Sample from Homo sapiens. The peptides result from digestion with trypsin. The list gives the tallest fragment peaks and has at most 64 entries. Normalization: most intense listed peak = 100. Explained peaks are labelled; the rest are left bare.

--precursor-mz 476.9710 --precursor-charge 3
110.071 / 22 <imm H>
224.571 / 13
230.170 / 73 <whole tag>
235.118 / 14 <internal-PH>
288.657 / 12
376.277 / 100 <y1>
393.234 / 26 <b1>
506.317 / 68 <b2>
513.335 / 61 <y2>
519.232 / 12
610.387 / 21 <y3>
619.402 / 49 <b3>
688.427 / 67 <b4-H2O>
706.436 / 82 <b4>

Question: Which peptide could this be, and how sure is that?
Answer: (+229.16)-YLLSLPHK(+229.16)
Assignment confidence: 99%